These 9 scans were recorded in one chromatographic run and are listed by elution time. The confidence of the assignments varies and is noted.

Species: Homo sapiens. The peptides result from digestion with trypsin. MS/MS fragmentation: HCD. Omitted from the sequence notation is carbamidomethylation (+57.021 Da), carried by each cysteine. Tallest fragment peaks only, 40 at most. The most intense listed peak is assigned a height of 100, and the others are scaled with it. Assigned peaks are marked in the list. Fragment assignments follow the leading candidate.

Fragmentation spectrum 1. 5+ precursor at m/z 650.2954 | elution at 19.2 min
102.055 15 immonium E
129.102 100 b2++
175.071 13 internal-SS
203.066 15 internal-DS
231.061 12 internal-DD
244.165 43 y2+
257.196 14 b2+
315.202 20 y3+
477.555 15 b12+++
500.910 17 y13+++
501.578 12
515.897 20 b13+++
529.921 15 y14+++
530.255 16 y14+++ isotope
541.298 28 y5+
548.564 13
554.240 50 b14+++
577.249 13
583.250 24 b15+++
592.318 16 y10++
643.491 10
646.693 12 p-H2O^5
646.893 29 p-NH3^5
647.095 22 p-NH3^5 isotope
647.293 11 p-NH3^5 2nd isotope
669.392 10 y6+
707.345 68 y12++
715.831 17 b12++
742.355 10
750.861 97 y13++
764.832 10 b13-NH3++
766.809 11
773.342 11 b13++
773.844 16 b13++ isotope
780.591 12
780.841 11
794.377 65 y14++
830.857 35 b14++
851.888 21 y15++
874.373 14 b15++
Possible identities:
1. KKGFEEEHKDSDDDSSDDEQEKKPEAPK, probable, 90%

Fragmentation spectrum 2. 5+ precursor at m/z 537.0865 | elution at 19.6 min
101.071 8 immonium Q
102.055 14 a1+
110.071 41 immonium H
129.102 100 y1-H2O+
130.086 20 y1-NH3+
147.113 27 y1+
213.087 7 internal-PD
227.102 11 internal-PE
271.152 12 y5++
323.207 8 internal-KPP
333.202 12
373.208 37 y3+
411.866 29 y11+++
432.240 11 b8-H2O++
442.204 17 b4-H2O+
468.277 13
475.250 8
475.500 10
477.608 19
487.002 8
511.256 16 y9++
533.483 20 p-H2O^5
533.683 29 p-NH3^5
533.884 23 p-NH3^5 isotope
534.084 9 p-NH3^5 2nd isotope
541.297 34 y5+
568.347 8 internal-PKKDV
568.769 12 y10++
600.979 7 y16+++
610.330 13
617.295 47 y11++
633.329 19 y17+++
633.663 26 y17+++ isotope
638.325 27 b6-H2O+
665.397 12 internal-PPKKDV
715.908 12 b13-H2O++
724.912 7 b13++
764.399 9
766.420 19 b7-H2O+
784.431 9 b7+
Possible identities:
1. ESSRPVKPPKKDVPDSQQHPAPEK, probable, 90%

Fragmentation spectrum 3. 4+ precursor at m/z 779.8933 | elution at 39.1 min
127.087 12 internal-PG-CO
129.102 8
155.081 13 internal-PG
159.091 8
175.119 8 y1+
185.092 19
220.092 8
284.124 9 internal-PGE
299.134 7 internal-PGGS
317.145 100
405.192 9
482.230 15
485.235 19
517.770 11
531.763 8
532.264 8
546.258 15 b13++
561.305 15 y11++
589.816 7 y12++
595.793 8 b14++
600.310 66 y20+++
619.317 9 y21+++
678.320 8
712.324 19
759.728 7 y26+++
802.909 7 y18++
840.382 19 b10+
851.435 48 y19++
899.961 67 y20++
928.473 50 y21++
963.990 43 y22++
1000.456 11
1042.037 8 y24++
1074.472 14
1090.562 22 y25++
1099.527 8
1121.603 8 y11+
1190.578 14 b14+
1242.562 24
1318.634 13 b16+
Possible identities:
1. GAPGEKGEGGPPGVAGPPGGSGPAGPPGPQGVKGER, probable, 90%

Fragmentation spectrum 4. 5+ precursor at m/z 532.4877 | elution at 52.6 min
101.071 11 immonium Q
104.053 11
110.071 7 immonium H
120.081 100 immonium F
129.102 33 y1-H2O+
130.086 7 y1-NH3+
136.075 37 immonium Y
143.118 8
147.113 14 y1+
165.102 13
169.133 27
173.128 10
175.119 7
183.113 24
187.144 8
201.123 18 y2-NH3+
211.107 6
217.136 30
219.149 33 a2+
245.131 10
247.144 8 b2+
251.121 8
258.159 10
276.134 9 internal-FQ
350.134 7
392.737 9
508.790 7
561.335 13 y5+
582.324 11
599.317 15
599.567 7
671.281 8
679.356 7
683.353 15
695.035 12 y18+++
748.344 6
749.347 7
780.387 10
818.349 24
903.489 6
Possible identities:
1. VFQSLPHENKPLTLSNYQTNKAK as its M+1 isotope, uncertain, 60%
2. anything else, uncertain, 40%

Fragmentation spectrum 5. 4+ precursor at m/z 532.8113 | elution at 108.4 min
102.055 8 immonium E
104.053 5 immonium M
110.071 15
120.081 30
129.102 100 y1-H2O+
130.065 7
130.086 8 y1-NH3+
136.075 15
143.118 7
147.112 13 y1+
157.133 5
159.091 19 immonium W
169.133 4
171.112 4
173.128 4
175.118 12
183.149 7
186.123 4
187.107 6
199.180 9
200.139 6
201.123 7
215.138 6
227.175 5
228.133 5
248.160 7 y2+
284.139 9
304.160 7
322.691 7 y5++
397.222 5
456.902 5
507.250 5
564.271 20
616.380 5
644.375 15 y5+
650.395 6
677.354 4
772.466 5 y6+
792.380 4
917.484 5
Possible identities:
1. KVDMSKVNLEVIKPWITK, uncertain, 60%
2. anything else, uncertain, 40%

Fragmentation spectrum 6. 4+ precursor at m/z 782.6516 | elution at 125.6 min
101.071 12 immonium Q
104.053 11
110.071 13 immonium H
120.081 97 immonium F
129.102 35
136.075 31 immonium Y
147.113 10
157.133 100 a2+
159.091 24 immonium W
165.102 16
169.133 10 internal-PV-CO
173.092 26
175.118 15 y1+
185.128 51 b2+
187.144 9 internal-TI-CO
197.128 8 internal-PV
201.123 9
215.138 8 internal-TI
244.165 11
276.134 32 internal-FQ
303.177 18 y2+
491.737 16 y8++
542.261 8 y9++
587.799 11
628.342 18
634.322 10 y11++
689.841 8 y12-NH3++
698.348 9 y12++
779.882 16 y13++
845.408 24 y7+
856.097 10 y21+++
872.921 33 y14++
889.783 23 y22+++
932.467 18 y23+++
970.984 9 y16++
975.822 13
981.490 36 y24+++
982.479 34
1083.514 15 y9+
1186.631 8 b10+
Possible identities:
1. AIFQTIQNRNPVWYQALTHGLNEEQR as its M+1 isotope, probable, 85%
2. anything else, outside chance, 15%

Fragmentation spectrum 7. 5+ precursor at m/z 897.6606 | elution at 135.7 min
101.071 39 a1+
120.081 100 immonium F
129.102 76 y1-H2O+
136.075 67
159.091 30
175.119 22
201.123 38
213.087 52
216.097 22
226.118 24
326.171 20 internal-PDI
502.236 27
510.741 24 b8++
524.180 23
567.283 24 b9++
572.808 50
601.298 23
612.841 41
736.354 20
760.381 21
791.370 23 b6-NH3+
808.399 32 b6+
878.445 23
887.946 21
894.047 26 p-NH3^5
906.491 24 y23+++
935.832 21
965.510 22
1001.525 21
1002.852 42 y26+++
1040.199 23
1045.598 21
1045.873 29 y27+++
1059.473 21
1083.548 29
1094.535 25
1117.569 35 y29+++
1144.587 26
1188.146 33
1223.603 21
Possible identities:
1. QFKEQFPDISQESDSPFVFICKNPQEMVVKFPIKGNPK as its M+1 isotope, uncertain, 55%
2. anything else, uncertain, 45%

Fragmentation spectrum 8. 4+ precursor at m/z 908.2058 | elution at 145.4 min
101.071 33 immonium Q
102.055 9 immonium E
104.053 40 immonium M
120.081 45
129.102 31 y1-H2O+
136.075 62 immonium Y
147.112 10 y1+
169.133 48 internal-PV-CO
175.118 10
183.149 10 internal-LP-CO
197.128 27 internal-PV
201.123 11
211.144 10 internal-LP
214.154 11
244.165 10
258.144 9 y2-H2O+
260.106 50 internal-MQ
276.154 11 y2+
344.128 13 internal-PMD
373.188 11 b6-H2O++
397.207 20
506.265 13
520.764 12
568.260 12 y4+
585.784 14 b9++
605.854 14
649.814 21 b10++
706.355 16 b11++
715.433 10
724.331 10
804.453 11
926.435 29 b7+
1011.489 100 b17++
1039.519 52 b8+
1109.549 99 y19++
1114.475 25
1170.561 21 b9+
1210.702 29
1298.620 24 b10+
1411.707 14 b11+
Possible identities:
1. YTQRVDYIMQLPVPMDAALNKEELLEYEEK as its M+1 isotope, probable, 90%

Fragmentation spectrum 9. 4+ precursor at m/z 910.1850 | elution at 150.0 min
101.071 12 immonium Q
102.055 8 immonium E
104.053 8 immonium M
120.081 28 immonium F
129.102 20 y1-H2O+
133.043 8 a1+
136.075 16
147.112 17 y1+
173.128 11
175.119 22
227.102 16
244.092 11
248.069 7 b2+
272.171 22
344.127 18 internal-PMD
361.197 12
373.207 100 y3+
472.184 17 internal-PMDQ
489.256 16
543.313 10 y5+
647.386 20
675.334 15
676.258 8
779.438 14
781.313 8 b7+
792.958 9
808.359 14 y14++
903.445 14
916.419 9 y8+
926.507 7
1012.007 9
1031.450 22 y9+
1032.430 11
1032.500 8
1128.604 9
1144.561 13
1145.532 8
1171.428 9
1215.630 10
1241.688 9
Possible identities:
1. CSEGSFLLTTFPRPVTVEPMDQLDDEEGLPEK as its M+1 isotope, probable, 90%